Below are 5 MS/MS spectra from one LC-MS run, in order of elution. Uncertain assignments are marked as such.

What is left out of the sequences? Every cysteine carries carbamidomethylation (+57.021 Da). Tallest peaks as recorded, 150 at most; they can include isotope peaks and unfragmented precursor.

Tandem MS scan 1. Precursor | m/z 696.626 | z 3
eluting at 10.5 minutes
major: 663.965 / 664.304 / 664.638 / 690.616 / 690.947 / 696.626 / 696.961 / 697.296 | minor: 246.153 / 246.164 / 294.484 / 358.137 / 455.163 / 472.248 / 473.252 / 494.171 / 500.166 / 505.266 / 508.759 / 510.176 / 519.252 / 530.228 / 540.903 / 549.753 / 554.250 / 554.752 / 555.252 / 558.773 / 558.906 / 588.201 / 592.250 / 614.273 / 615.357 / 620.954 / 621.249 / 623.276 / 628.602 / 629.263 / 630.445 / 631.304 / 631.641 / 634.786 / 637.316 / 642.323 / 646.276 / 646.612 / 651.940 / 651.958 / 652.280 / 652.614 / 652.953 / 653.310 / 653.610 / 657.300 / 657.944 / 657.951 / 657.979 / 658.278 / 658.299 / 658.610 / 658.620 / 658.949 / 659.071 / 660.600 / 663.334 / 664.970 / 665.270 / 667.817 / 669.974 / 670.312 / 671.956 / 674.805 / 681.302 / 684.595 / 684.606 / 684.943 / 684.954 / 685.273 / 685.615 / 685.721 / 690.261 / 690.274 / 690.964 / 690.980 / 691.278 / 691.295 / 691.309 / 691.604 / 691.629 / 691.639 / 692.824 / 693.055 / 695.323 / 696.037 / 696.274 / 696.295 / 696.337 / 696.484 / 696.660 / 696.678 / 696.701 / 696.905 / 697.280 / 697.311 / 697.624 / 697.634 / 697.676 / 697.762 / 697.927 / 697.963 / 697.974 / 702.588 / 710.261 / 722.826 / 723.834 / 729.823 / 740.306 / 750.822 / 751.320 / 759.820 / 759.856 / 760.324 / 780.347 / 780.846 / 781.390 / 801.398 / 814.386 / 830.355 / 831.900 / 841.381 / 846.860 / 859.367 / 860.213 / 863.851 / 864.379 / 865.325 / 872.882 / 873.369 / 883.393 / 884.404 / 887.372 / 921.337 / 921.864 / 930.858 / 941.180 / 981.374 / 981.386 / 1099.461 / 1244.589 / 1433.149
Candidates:
#1 EGQGGAGRTS[Phospho]PGGRTS[Phospho]PEAR, 0.80
#2 EGQGGAGRTS[Phospho]PGGRT[Phospho]SPEAR, 0.10
Too few site-determining ions to place the modification firmly.
Fragment ions (top candidate):
246.153: y2
472.248: y4
473.252: y4 iso1
505.266: y10-H3PO4^2
554.250: y10^2
554.752: y10^2 iso1
555.252: y10^2 iso2
621.249: y5-H2O
642.323: y6-H3PO4
653.610: y19^3
663.965: precursor-H3PO4^3
664.304: precursor-H3PO4^3 iso1
664.638: precursor-H3PO4^3 iso2
664.970: precursor-H3PO4^3 iso3
690.616: precursor-H2O^3
690.947: precursor-NH3^3
691.278: precursor-NH3^3 iso1
696.626: precursor^3
740.306: y6
759.820: b16-H3PO4^2
760.324: b16-H3PO4^2 iso1
814.386: b9
830.355: y15^2
872.882: b18-H3PO4^2
883.393: b10-H3PO4
884.404: b10-H3PO4 iso1
887.372: y17^2
921.864: b18^2
981.374: b10

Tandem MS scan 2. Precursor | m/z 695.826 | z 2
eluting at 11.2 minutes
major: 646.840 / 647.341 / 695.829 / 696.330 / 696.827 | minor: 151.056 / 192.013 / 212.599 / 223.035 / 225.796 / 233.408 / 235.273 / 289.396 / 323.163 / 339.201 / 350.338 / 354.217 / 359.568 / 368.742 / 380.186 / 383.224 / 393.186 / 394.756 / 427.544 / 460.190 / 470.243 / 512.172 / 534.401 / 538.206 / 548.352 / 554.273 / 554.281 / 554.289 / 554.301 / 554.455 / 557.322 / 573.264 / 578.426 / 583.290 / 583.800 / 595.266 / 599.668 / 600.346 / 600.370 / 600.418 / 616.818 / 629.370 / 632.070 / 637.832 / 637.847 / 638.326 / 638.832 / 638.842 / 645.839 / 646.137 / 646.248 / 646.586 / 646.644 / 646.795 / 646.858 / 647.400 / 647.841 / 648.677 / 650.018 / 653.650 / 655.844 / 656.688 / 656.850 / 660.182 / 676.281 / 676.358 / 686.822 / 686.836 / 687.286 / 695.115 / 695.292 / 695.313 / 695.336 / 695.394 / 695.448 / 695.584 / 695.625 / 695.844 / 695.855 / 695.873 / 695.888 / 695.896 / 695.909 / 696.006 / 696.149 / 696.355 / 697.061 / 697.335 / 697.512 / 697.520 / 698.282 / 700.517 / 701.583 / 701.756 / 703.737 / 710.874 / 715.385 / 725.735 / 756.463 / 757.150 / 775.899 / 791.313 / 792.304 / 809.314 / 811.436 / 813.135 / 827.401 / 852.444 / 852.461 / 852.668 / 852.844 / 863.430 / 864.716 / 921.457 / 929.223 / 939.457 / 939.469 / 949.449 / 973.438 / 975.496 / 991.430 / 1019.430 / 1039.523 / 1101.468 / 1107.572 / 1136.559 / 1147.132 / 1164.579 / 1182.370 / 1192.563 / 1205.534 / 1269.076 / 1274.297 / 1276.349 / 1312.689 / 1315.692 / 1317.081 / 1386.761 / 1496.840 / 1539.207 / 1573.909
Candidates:
#1 KGS[Phospho]VSHDTVQPR, 0.75
#2 KGSVS[Phospho]HDTVQPR, 0.20
Too few site-determining ions to place the modification firmly.
Fragment ions (top candidate):
354.217: b4-H3PO4
470.243: y8^2
554.281: y10-H3PO4^2
600.346: y5
646.840: precursor-H3PO4^2
647.341: precursor-H3PO4^2 iso1
647.841: precursor-H3PO4^2 iso2
676.281: b6
686.822: precursor-H2O^2
695.829: precursor^2
715.385: y6
791.313: b7
852.444: y7
921.457: y8-H2O
939.469: y8
973.438: b9-H2O
991.430: b9
1101.468: b10-H2O
1107.572: y10-H3PO4
1164.579: y11-H3PO4
1205.534: y10

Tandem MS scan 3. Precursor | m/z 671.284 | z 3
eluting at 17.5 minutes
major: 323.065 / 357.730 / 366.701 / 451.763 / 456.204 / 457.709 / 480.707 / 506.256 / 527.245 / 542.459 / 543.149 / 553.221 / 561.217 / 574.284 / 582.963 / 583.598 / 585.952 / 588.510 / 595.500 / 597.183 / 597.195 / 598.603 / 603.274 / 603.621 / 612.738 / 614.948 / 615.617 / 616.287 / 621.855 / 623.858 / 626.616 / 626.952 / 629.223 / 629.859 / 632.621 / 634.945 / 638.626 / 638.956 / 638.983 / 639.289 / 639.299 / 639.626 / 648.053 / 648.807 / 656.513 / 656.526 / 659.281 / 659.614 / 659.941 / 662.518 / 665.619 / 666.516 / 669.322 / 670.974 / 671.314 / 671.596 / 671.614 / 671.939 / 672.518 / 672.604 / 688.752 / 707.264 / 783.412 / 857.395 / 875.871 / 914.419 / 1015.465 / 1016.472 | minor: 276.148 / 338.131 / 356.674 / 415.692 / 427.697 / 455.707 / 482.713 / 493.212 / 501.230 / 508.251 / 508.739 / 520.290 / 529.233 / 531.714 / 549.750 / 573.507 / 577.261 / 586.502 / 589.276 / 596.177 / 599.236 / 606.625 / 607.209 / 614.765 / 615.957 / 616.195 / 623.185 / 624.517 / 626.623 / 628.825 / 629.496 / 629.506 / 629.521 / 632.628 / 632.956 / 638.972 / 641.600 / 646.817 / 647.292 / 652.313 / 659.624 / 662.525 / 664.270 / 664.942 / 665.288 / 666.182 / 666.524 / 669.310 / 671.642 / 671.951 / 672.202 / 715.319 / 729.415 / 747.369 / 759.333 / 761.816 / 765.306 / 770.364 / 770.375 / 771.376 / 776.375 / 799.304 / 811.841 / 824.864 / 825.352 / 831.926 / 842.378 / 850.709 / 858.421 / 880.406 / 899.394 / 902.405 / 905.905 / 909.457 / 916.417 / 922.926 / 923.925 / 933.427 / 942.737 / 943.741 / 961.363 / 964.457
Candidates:
#1 S[Phospho]PVGKS[Phospho]PPSTGSTYGSSQK, 0.85
Fragment ions:
457.709: y9^2
506.256: y5
529.233: b11-H3PO4^2
612.738: b12-H2O^2
615.617: y18^3
638.626: precursor-H3PO4^3
638.956: precursor-H3PO4^3 iso1
639.289: precursor-H3PO4^3 iso2
639.626: precursor-H3PO4^3 iso3
648.807: y13^2
665.288: precursor-H2O^3
665.619: precursor-H2O^3 iso1
669.322: y6
715.319: b7-H3PO4
747.369: y15-H3PO4^2
770.364: y7
824.864: y16^2
857.395: y8
899.394: b9-H3PO4
914.419: y9
922.926: y18^2
1015.465: y10
1016.472: y10 iso1

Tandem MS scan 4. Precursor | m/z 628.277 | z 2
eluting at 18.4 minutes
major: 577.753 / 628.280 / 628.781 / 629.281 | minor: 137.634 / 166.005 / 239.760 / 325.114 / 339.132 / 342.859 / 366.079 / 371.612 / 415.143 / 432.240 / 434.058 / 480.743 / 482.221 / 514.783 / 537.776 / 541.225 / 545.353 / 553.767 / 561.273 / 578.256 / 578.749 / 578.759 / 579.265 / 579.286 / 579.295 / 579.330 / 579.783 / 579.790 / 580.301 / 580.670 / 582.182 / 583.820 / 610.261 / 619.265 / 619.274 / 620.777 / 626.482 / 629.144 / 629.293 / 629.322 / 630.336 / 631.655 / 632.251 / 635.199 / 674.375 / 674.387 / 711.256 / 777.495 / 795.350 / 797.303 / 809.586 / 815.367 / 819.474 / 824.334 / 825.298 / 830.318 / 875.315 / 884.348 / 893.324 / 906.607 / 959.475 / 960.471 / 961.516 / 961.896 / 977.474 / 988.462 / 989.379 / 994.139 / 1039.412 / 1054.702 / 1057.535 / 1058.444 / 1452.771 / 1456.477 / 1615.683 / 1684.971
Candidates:
#1 T[Phospho]PSSEEISPTK, 0.55
#2 TPS[Phospho]SEEISPTK, 0.20
#3 TPSS[Phospho]EEISPTK, 0.15
Too few site-determining ions to place the modification firmly.
Fragment ions (top candidate):
432.240: y4
537.776: y10^2
579.286: precursor-H3PO4^2
579.783: precursor-H3PO4^2 iso1
582.182: b5
619.274: precursor-H2O^2
628.280: precursor^2
628.781: precursor^2 iso1
629.281: precursor^2 iso2
674.375: y6
893.324: b8-H2O
959.475: y9-H2O
960.471: y9-H2O iso1
977.474: y9

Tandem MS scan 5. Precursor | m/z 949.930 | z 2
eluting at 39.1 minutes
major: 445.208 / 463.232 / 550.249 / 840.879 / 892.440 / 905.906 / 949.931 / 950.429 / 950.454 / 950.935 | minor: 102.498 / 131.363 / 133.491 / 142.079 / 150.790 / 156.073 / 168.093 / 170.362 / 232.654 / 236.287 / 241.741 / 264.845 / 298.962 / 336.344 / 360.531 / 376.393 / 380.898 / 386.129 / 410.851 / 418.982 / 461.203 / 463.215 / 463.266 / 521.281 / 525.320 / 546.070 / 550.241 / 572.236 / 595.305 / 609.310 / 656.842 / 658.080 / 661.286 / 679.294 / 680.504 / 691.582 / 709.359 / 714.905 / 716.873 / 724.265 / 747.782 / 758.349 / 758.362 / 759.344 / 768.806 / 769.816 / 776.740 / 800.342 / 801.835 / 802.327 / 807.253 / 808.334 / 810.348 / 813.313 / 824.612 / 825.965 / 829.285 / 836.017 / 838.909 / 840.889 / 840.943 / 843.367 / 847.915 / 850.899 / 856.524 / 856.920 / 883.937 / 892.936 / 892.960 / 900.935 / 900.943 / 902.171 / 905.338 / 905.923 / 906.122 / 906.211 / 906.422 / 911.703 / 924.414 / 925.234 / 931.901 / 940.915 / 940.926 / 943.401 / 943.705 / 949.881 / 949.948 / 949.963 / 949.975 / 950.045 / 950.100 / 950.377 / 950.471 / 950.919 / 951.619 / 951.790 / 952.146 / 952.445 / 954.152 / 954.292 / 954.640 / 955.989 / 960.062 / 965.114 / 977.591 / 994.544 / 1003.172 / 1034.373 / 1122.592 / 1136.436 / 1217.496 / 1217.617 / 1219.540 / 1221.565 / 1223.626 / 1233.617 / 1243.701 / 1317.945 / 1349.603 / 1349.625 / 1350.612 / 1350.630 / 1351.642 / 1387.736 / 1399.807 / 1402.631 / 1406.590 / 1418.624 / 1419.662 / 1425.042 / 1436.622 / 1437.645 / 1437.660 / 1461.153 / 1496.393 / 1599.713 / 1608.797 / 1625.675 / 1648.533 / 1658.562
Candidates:
#1 AQT[Phospho]GPLRSSLEESPFEA, 0.65
#2 AQTGPLRSS[Phospho]LEESPFEA, 0.15
#3 AQTGPLRS[Phospho]SLEESPFEA, 0.10
Too few site-determining ions to place the modification firmly.
Fragment ions (top candidate):
445.208: y4-H2O
461.203: internal ESPF
463.215: y4
550.249: y5
661.286: y6-H2O
679.294: y6
758.349: b14-H2O^2
808.334: y7
840.889: b15^2
900.943: precursor-H3PO4^2
905.906: y16-NH3^2
940.926: precursor-H2O^2
949.931: precursor^2
1122.592: b11-H3PO4
1349.603: b12
1350.612: b12 iso1
1418.624: b13-H2O
1436.622: b13

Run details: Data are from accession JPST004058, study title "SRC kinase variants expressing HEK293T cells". Sample origin: Homo sapiens. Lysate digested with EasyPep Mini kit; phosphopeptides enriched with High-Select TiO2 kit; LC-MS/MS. Sample details: strain: HEK293T; material: cell lysate; extract: TiO2 phosphopeptide enrichment; genotype: GFP only (control). The digesting enzyme was trypsin.